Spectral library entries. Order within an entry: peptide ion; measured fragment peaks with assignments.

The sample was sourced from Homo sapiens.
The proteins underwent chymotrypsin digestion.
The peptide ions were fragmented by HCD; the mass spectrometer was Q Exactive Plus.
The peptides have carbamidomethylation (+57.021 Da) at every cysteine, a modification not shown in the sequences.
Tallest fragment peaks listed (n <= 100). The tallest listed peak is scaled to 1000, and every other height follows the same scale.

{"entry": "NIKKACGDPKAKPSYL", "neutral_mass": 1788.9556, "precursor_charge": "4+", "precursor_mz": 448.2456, "data": [[101.107, 28, "K immonium"], [102.055, 36], [110.071, 118], [120.081, 80], [129.092, 28], [129.102, 1000], [129.112, 33], [132.102, 150, "y1"], [133.042, 27, "C(cam) immonium"], [136.075, 266, "Y immonium"], [141.102, 45], [155.118, 68], [156.076, 41], [159.113, 28], [165.054, 68], [166.086, 33], [171.148, 72], [182.081, 150], [183.112, 73], [185.091, 30], [200.139, 458, "a2"], [201.120, 38], [215.138, 27], [226.154, 145], [228.133, 88, "b2"], [243.134, 39], [253.129, 40], [257.198, 29], [259.639, 32], [279.133, 58], [295.164, 73, "y2"], [297.191, 44, "internal PKA"], [304.175, 36, "y5^2+"], [320.134, 48], [333.085, 39, "internal CGD"], [357.207, 36], [360.027, 29], [361.025, 55], [362.025, 103], [363.719, 35], [372.723, 130], [377.713, 39], [382.212, 30], [386.720, 94], [387.208, 40], [392.193, 48], [395.726, 49], [403.739, 55, "y7^2+"], [408.233, 60], [421.556, 99], [421.711, 52], [425.287, 30, "internal PKAK"], [427.232, 43], [429.263, 38], [429.988, 32], [430.884, 26], [434.759, 27], [435.708, 113, "b8-NH3^2+"], [437.574, 35], [438.261, 28], [438.597, 46], [442.260, 30], [442.885, 65], [443.253, 148], [443.496, 34], [444.222, 473, "b8^2+"], [452.267, 465, "y8^2+"], [457.793, 32], [458.292, 39], [479.249, 148, "y4"], [499.751, 30], [510.264, 30], [518.282, 39], [532.214, 68], [533.260, 70], [537.289, 45], [544.791, 62], [547.287, 28], [553.969, 38], [559.299, 33], [565.308, 32], [567.798, 29], [572.822, 84], [573.312, 31], [576.295, 51], [577.836, 27], [590.811, 26], [591.354, 70], [607.339, 37, "y5"], [608.293, 40], [608.842, 62], [621.853, 26], [660.310, 390], [678.379, 211, "y6"], [772.422, 49], [773.403, 32, "y14-NH3^2+"], [783.375, 41], [806.472, 118, "y7"], [846.435, 27], [975.479, 27]]}
Est. probability: 99%

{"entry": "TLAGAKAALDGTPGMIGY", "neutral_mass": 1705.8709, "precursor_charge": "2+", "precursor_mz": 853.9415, "data": [[104.053, 263, "M immonium"], [110.072, 54], [127.086, 81, "internal PG-CO"], [129.102, 501], [136.075, 162, "Y immonium"], [155.081, 673, "internal PG"], [165.055, 68], [166.053, 53], [171.112, 220, "internal IG"], [172.107, 188], [173.092, 97], [182.081, 356, "y1"], [183.149, 71], [187.144, 656, "a2"], [199.108, 71, "internal TP"], [210.025, 124], [215.138, 517, "b2"], [217.136, 111, "internal MI-CO"], [239.102, 327, "y2"], [245.131, 101, "internal MI"], [258.126, 123], [267.101, 59], [286.121, 867, "internal PGM"], [286.176, 102, "b3"], [343.198, 65, "b4"], [352.186, 291, "y3"], [371.210, 394], [380.229, 78], [384.261, 59, "internal KAAL"], [386.240, 62, "a5"], [396.224, 82, "b5-H2O"], [399.203, 391, "internal PGMI"], [414.234, 92, "b5"], [417.215, 54], [428.231, 82], [456.225, 129, "internal PGMIG"], [483.228, 53, "y4"], [512.319, 78], [526.792, 88, "b12-H2O^2+"], [535.795, 113, "b12^2+"], [541.205, 76], [542.327, 77, "b6"], [575.313, 68, "b13-H2O^2+"], [583.357, 175], [594.821, 59], [595.347, 77], [603.827, 364, "b14-H2O^2+"], [612.831, 236, "b14^2+"], [613.350, 301], [619.290, 52], [637.300, 1000, "y6"], [639.316, 70], [654.293, 65], [656.399, 58], [657.354, 119], [669.343, 99, "b15-H2O^2+"], [669.850, 102, "b15-H2O^2+ M+1"], [672.302, 103], [678.853, 58], [684.404, 261, "b8"], [697.330, 70], [713.414, 52], [755.400, 53], [767.398, 55], [772.720, 100], [773.051, 105], [785.411, 106], [786.402, 59], [797.489, 321, "b9"], [804.404, 101], [804.739, 94], [810.419, 133], [810.744, 174], [811.078, 141], [811.457, 108], [820.357, 172], [838.441, 75], [845.446, 57], [856.450, 169], [912.517, 137, "b10"], [933.431, 57], [934.451, 59], [939.483, 75], [951.527, 61, "b11-H2O"], [969.530, 122, "b11"], [1010.515, 115], [1026.553, 61], [1034.546, 58], [1042.588, 52, "a12"], [1044.985, 184], [1052.569, 315, "b12-H2O"], [1070.580, 628, "b12"], [1072.605, 89], [1094.524, 68, "y11"], [1141.553, 52], [1159.562, 85], [1206.628, 77], [1224.657, 170, "b14"], [1337.659, 65], [1355.696, 172, "b15"]]}
Est. probability: 99%

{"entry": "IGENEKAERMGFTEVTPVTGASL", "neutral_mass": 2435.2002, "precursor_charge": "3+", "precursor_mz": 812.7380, "data": [[101.071, 50, "internal GA-CO"], [120.081, 64, "F immonium"], [129.065, 38, "internal GA"], [129.102, 40], [131.081, 46, "internal TG-CO"], [131.118, 136], [132.102, 284, "y1"], [159.076, 294, "internal TG"], [169.133, 220, "internal PV-CO"], [171.112, 51, "b2"], [173.128, 195], [185.091, 37], [197.128, 152, "internal PV"], [201.123, 188, "y2-H2O"], [215.138, 48], [216.097, 137, "internal GAS"], [219.133, 996, "y2"], [225.122, 53], [230.113, 127, "internal TGA"], [242.076, 39], [242.149, 146], [244.092, 73, "internal EN"], [254.149, 37], [260.087, 36], [272.160, 92, "a3"], [280.129, 48], [280.164, 332, "internal VTP-H2O"], [290.171, 60, "y3"], [298.175, 167, "internal VTP"], [299.135, 103], [317.145, 144, "internal TGAS"], [329.181, 134, "y4-H2O"], [331.124, 46], [337.186, 45], [339.201, 51], [347.190, 37, "y4"], [355.197, 94, "internal PVTG"], [357.175, 51], [398.241, 39], [426.236, 71, "internal PVTGA"], [430.229, 97, "y5-H2O"], [448.238, 181, "y5"], [495.255, 40], [513.267, 43, "internal PVTGAS"], [520.276, 66], [543.238, 48, "b5"], [592.284, 166], [598.288, 114], [624.636, 45], [626.351, 43, "y7-H2O"], [630.976, 40], [644.361, 100, "y7"], [697.347, 70], [710.345, 68], [716.347, 41], [732.352, 51, "b13^2+"], [742.365, 36, "b7"], [742.871, 40], [743.370, 62], [787.861, 38, "b14-H2O^2+"], [793.401, 41], [796.871, 250, "b14^2+"], [806.736, 67, "parent-H2O^3+"], [832.405, 64], [837.397, 44, "b15-H2O^2+"], [846.403, 313, "b15^2+"], [849.923, 50], [874.423, 51], [874.920, 160, "y17-NH3^2+"], [878.921, 43], [882.927, 41], [887.923, 520, "b16-H2O^2+"], [896.928, 1000, "b16^2+"], [923.446, 67], [923.948, 83], [925.436, 38], [931.957, 55], [932.461, 86], [936.449, 66, "b17-H2O^2+"], [945.454, 151, "b17^2+"], [980.984, 57], [981.490, 79], [985.984, 40, "b18-H2O^2+"], [994.989, 309, "b18^2+"], [1017.515, 38], [1024.010, 38], [1036.503, 44, "b19-H2O^2+"], [1040.490, 44], [1045.513, 72, "b19^2+"], [1051.493, 38], [1065.018, 63, "b20-H2O^2+"], [1074.026, 149, "b20^2+"], [1096.052, 37], [1101.036, 51, "b21-NH3^2+"], [1109.540, 92, "b21^2+"], [1110.043, 139, "b21^2+ M+1"], [1144.061, 41, "b22-H2O^2+"], [1153.567, 44], [1691.795, 40, "b15"], [1792.851, 49, "b16"]]}
Est. probability: 99%

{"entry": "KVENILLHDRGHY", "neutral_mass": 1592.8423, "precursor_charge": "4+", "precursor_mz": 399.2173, "data": [[101.071, 43], [101.108, 38, "a1"], [102.055, 57, "E immonium"], [110.072, 451, "H immonium"], [119.050, 87], [120.081, 266], [129.102, 565], [132.102, 73], [136.076, 928, "Y immonium"], [147.044, 34], [156.077, 44], [165.054, 105], [166.062, 89], [166.086, 152], [178.134, 49], [182.081, 172, "y1"], [183.149, 240], [195.088, 37, "internal GH"], [197.165, 41], [198.124, 54], [199.180, 179, "internal IL-CO"], [200.139, 35], [200.176, 40, "a2"], [201.123, 37], [210.160, 49, "b2-H2O"], [211.144, 158, "b2-NH3"], [213.087, 45], [223.155, 60, "internal LH-CO"], [226.082, 44, "internal EN-H2O"], [227.176, 61, "internal IL"], [228.171, 62, "b2"], [234.123, 72], [244.092, 50, "internal EN"], [251.150, 177, "internal LH"], [253.093, 53, "internal HD"], [260.198, 40], [261.651, 43], [270.163, 83], [278.676, 38], [279.171, 38], [288.143, 177], [293.659, 74], [302.141, 180], [309.155, 50], [311.145, 302], [319.139, 42, "y2"], [327.166, 146], [339.204, 81, "b3-H2O"], [340.189, 33, "b3-NH3"], [342.185, 631], [342.226, 34], [344.684, 237], [357.175, 50, "internal ENI"], [357.214, 94, "b3"], [358.683, 199], [364.233, 35, "internal LLH"], [367.688, 289], [371.258, 45], [374.220, 49], [383.673, 57, "y6-H2O^2+"], [384.169, 43, "y6-NH3^2+"], [392.678, 1000, "y6^2+"], [394.211, 41], [401.228, 136], [408.220, 41], [409.205, 46], [415.226, 145], [424.230, 137], [426.234, 82], [436.218, 38], [440.214, 49, "y7-H2O^2+"], [440.713, 79], [449.219, 907, "y7^2+"], [454.229, 593, "b4-NH3"], [462.264, 44], [466.214, 41, "internal HDRG"], [471.256, 335, "b4"], [484.227, 50], [493.260, 41], [496.755, 35, "y8-H2O^2+"], [505.761, 320, "y8^2+"], [510.754, 64], [512.300, 39], [532.261, 90, "y4"], [539.319, 102], [556.345, 118, "a5"], [560.830, 84], [567.313, 193, "b5-NH3"], [575.277, 48], [584.339, 313, "b5"], [586.309, 527], [603.273, 68], [621.283, 106], [647.289, 376, "y5"], [683.362, 95], [716.357, 76], [734.368, 68], [784.345, 296, "y6"], [794.331, 35], [897.423, 47, "y7"]]}
Est. probability: 99%

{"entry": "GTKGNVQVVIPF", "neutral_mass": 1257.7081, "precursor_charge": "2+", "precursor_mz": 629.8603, "data": [[101.071, 18, "Q immonium"], [102.055, 15], [110.071, 17], [120.081, 62, "F immonium"], [129.102, 72], [132.102, 23], [136.076, 18], [143.118, 15], [159.076, 15, "b2"], [159.091, 11], [166.086, 37, "y1"], [171.113, 12], [173.128, 10], [183.112, 15], [183.149, 10, "internal IP-CO"], [189.123, 13], [200.139, 10, "internal VQ-CO"], [201.123, 26], [211.143, 15, "internal IP"], [212.102, 15], [228.134, 18, "internal VQ"], [229.154, 11], [263.138, 1000, "y2"], [327.202, 13, "internal VQV"], [334.670, 11, "b7-NH3^2+"], [343.185, 33, "b7^2+"], [376.223, 38, "y3"], [384.205, 22, "b8-NH3^2+"], [392.718, 38, "b8^2+"], [458.235, 16, "b5"], [498.265, 14], [539.296, 11, "b6-H2O"], [540.273, 11, "b6-NH3"], [557.304, 36, "b6"], [579.321, 11], [580.309, 14], [597.334, 11], [626.363, 18], [650.325, 11], [651.310, 12], [656.370, 14], [668.335, 14, "b7-NH3"], [670.390, 18], [685.362, 58, "b7"], [725.429, 24], [749.394, 20], [750.376, 13], [756.400, 49], [766.421, 19, "b8-H2O"], [767.404, 25, "b8-NH3"], [769.453, 15], [784.429, 94, "b8"], [798.450, 11], [820.452, 32], [838.509, 23], [855.501, 13, "a9"], [865.486, 21, "b9-H2O"], [866.474, 26, "b9-NH3"], [880.493, 12], [883.497, 103, "b9"], [897.516, 21], [951.566, 14], [961.542, 11], [968.591, 20, "a10"], [978.570, 31, "b10-H2O"], [979.562, 36, "b10-NH3"], [996.581, 109, "b10"]]}
Est. probability: 99%

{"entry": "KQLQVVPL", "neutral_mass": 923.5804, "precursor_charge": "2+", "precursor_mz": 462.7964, "data": [[101.071, 60, "Q immonium"], [102.055, 25], [103.055, 19], [104.053, 46], [110.071, 149], [120.081, 492], [129.066, 25], [129.102, 446], [129.112, 20], [132.102, 117, "y1"], [133.043, 29], [136.075, 212], [141.102, 22], [143.118, 24], [150.058, 30], [156.077, 23], [157.134, 80], [159.092, 30], [165.055, 24], [166.086, 152], [167.055, 28], [169.097, 26], [171.112, 27], [173.129, 162], [182.081, 34], [183.149, 90], [185.129, 46], [187.108, 21], [187.144, 33], [188.069, 31], [191.084, 19], [197.128, 32], [199.180, 24], [201.069, 21], [201.122, 84], [206.122, 20], [210.025, 125], [212.104, 20], [215.139, 21], [217.133, 31], [219.079, 38], [226.118, 25], [226.155, 23], [228.133, 25], [229.121, 19], [229.154, 1000, "y2"], [239.151, 26, "b2-H2O"], [240.133, 80, "b2-NH3"], [242.150, 34], [245.184, 62], [246.126, 21], [250.002, 49], [251.107, 25], [251.997, 78], [257.161, 30, "b2"], [257.196, 19], [262.140, 19], [276.169, 25], [284.159, 22], [294.181, 30], [314.152, 70], [327.201, 27, "internal QVV"], [332.160, 22], [339.202, 32], [341.017, 34], [341.217, 47, "internal LQV"], [342.181, 32], [347.699, 21], [356.229, 25], [359.028, 296], [360.027, 118], [370.246, 26, "b3"], [409.206, 19], [426.272, 29], [429.089, 73], [430.089, 77], [438.237, 19], [440.286, 42, "internal LQVV"], [472.783, 37], [486.336, 19], [498.306, 68, "b4"], [510.270, 68], [515.290, 20], [516.310, 25], [523.801, 49], [546.314, 30], [553.311, 59], [569.376, 30, "a5"], [580.346, 39, "b5-NH3"], [581.305, 160], [585.409, 33], [597.373, 177, "b5"], [610.306, 25], [611.264, 23], [668.443, 50, "y6"], [678.412, 19], [679.416, 72, "b6-NH3"], [694.394, 70], [696.440, 208, "b6"], [724.346, 26]]}
Est. probability: 99%